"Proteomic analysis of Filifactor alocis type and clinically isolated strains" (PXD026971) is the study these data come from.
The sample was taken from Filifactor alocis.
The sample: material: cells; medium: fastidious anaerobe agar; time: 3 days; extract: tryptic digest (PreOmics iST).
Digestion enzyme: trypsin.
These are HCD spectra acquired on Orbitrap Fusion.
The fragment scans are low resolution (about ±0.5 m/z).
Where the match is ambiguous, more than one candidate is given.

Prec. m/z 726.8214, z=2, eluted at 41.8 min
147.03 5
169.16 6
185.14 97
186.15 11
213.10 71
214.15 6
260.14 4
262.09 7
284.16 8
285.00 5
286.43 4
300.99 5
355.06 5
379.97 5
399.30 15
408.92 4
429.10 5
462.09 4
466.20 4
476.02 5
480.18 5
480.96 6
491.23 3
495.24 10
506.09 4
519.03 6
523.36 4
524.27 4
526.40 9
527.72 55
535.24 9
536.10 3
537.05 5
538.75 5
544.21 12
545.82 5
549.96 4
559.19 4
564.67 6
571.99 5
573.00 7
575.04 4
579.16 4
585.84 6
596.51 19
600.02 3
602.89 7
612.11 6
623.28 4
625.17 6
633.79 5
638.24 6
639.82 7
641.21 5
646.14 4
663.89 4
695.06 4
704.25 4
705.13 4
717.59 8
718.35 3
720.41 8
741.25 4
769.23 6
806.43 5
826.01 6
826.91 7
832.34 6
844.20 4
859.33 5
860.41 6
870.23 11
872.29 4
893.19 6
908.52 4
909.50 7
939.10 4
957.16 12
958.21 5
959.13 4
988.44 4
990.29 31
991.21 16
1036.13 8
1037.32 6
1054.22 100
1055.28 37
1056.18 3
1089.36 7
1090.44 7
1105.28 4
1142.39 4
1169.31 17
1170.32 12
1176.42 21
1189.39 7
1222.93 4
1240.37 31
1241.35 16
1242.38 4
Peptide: IVADPSTMNDM(+15.99)DK, 98%
Elemental formula: C58H97N15O24S2
Calculated monoisotopic mass: 1451.6272 Da
Matched intensity: 52%
Cleavages seen: 9 of 12
Protein: Peptide chain release factor 1 (prfA, D6GS80)
Protein's organism: Filifactor alocis
Order not shown by the fragments: I1-V2, N9-M11
Marked peaks:
147.03: y1
185.14: a2
213.10: b2
262.09: y2
284.16: b3
399.30: b4
506.09: y4-H2O
527.72: y9++
638.24: y5
717.59: parent-H2O++
769.23: y6
870.23: y7
957.16: y8
958.21: y8 M+1
1054.22: y9
1055.28: y9 M+1
1169.31: y10
1170.32: y10 M+1
1240.37: y11
1241.35: y11 M+1